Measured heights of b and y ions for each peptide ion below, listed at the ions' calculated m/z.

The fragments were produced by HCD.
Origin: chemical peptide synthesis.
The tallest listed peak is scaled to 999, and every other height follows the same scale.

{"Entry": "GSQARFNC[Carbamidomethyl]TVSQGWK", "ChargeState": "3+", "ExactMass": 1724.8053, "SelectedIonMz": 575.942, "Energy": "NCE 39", "ions": [[605.30, 999, "y5"], [147.11, 763, "y1"], [390.21, 665, "y3"], [273.12, 475, "b3"], [704.37, 459, "y6"], [333.19, 406, "y2"], [761.37, 296, "b7"], [500.26, 271, "b5"], [145.06, 255, "b2"], [805.42, 218, "y7"], [518.27, 157, "y4"], [727.35, 124, "y12++"], [647.33, 118, "b6"], [1121.52, 85, "b10"], [344.16, 67, "b4"], [965.45, 56, "y8"], [791.38, 52, "y13++"], [1022.45, 47, "b9"], [483.23, 44, "y8++"], [691.84, 37, "y11++"], [381.19, 37, "b7++"], [697.32, 25, "b13++"], [561.26, 23, "b10++"]]}

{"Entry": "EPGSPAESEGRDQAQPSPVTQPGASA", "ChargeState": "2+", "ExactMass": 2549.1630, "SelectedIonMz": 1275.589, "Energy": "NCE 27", "ions": [[402.20, 999, "y5"], [1011.51, 479, "y11"], [827.43, 232, "y9"], [1074.99, 132, "b21++"], [631.30, 106, "y7"], [1090.51, 105, "y22++"], [530.26, 104, "y6"], [1539.67, 94, "b15"], [1139.57, 73, "y12"], [1187.55, 67, "b24++"], [1162.54, 34, "y24++"], [1231.06, 33, "b25++"], [1411.61, 31, "b14"], [668.29, 24, "b7"], [1212.51, 24, "b12"], [1211.07, 23, "y25++"], [884.36, 20, "b9"], [1210.61, 19, "y13"], [914.46, 19, "y10"], [960.44, 16, "b19++"], [1152.03, 15, "b23++"], [1097.49, 13, "b11"], [1338.66, 13, "y14"], [539.25, 13, "b6"], [1123.52, 13, "b22++"], [1723.75, 12, "b17"], [1340.57, 11, "b13"], [1134.03, 8, "y23++"], [1919.87, 8, "b19"], [755.32, 5, "b8"], [305.15, 5, "y4"], [248.12, 5, "y3"], [1882.89, 5, "y19"], [371.16, 5, "b4"], [862.38, 4, "b17++"], [1006.47, 4, "y20++"], [227.10, 3, "b2"]]}

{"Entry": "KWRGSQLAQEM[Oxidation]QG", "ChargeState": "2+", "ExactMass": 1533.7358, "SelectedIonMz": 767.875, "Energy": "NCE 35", "ions": [[927.52, 999, "b8"], [1055.57, 797, "b9"], [592.81, 652, "b10++"], [856.48, 652, "b7"], [1184.62, 626, "b10"], [351.13, 582, "y3"], [204.10, 518, "y2"], [528.29, 445, "b9++"], [743.39, 402, "b6"], [666.33, 306, "b11++"], [464.26, 277, "b8++"], [471.28, 207, "b3"], [428.74, 118, "b7++"], [730.36, 104, "b12++"], [480.18, 102, "y4"], [1331.65, 100, "b11"], [615.34, 60, "b5"], [608.23, 59, "y5"], [679.27, 48, "y6"], [1220.57, 41, "y11"], [372.20, 24, "b6++"]]}

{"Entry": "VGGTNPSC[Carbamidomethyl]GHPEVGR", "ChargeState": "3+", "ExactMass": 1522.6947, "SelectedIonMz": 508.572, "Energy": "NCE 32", "ions": [[548.25, 999, "y10++"], [557.30, 551, "y5"], [712.82, 216, "y14++"], [1095.50, 209, "y10"], [499.73, 188, "y9++"], [605.28, 141, "y11++"], [157.10, 132, "b2"], [751.38, 131, "y7"], [911.42, 131, "y8"], [998.45, 107, "y9"], [456.21, 94, "y8++"], [331.21, 94, "y3"], [214.12, 62, "b3"], [684.31, 62, "y13++"], [232.14, 58, "y2"], [694.36, 57, "y6"], [279.16, 52, "y5++"], [597.25, 29, "b12++"], [655.80, 29, "y12++"], [460.25, 28, "y4"], [175.12, 25, "y1"], [347.69, 24, "y6++"], [315.17, 21, "b4"], [646.79, 21, "b13++"], [429.21, 18, "b5"], [376.20, 14, "y7++"], [1193.50, 10, "b12"]]}

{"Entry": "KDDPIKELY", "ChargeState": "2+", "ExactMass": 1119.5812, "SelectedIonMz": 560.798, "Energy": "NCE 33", "ions": [[359.16, 999, "b3"], [182.08, 682, "y1"], [552.30, 645, "y4"], [569.29, 571, "b5"], [762.44, 508, "y6"], [295.17, 430, "y2"], [470.26, 360, "b8++"], [697.39, 330, "b6"], [826.43, 299, "b7"], [413.72, 225, "b7++"], [244.13, 199, "b2"], [939.51, 133, "b8"], [992.49, 122, "y8"], [877.47, 103, "y7"], [665.39, 59, "y5"], [456.21, 26, "b4"], [381.72, 19, "y6++"], [424.21, 19, "y3"]]}

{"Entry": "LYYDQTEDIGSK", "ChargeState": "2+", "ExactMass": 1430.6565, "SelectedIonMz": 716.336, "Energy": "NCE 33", "ions": [[1155.52, 999, "y10"], [992.45, 722, "y9"], [277.15, 593, "b2"], [147.11, 544, "y1"], [404.25, 496, "y4"], [749.37, 479, "y7"], [291.17, 387, "y3"], [877.43, 350, "y8"], [648.32, 348, "y6"], [519.28, 345, "y5"]]}

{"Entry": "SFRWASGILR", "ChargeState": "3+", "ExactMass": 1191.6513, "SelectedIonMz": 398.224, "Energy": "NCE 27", "ions": [[545.34, 999, "y5"], [458.31, 884, "y4"], [479.78, 651, "y8++"], [288.20, 598, "y2"], [553.32, 413, "y9++"], [648.33, 292, "b5"], [401.29, 244, "y3"], [175.12, 231, "y1"], [391.21, 181, "b3"], [577.29, 178, "b4"], [792.38, 156, "b7"], [616.38, 108, "y6"], [324.67, 71, "b5++"], [273.17, 58, "y5++"], [289.15, 50, "b4++"], [235.11, 43, "b2"], [735.36, 43, "b6"], [201.15, 39, "y3++"], [802.46, 36, "y7"], [368.18, 31, "b6++"], [396.69, 16, "b7++"], [196.11, 11, "b3++"], [229.66, 8, "y4++"], [905.46, 7, "b8"], [144.61, 5, "y2++"]]}